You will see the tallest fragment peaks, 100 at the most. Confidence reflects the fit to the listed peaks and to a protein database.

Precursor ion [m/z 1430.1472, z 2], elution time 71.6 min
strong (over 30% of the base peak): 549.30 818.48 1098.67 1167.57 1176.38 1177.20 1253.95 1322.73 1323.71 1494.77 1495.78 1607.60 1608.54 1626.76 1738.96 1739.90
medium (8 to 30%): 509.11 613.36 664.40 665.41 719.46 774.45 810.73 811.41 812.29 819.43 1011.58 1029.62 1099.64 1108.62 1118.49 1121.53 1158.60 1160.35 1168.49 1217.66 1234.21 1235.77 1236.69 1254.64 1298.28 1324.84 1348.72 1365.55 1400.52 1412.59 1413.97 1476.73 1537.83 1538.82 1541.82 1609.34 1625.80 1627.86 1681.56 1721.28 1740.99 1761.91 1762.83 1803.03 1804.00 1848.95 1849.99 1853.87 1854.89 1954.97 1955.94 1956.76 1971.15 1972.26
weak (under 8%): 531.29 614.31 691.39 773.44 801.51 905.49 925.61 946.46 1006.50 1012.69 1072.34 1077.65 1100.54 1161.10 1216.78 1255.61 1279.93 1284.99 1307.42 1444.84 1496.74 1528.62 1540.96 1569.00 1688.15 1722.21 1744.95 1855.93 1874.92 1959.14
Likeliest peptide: YTEDPIVSTDIMGDSHSSIFDATETK (99%)
Modified residues: none
Protein: Glyceraldehyde-3-phosphate dehydrogenase (H641_06730, U1EWK7)
Protein positions: 276-301
Neutral mass: 2858.280 Da
Termini: one end was not made by the enzyme
Fragment assignments: 549.30 is y5 | 664.40 is y6 | 811.41 is y7 | 1011.58 is y9 | 1098.67 is y10 | 1235.77 is y11 | 1322.73 is y12 | 1494.77 is y14 | 1625.80 is y15 | 1738.96 is y16 | 1853.87 is y17 | 1954.97 is y18 | 1176.38 is y22²⁺ | 1298.28 is y24²⁺ | 818.48 is b7 | 905.49 is b8 | 1006.50 is b9 | 1121.53 is b10 | 1537.83 is b14 | 1761.91 is b16 | 1848.95 is b17 | 531.29 is y5-H2O | 1476.73 is y14-H2O | 801.51 is b7-NH3 | 1216.78 is b11-H2O | 691.39 is a6 | 719.46 is b6 or y13²⁺ | 1217.66 is y11-H2O or b11-NH3 | 1348.72 is y25²⁺ or b12-NH3 | 812.29 is y7 iso1 | 819.43 is b7 iso1 | 1012.69 is y9 iso1 | 1099.64 is y10 iso1 | 1323.71 is y12 iso1 | 1495.78 is y14 iso1 | 1538.82 is b14 iso1 | 1739.90 is y16 iso1 | 1762.83 is b16 iso1 | 1849.99 is b17 iso1 | 1854.89 is y17 iso1 | 1955.94 is y18 iso1

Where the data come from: Organism of origin: Cutibacterium granulosum DSM 20700. The digesting enzyme was trypsin. MS/MS on Orbitrap Fusion Lumos, fragmentation by CID. The fragment scans are low resolution (about ±0.5 m/z).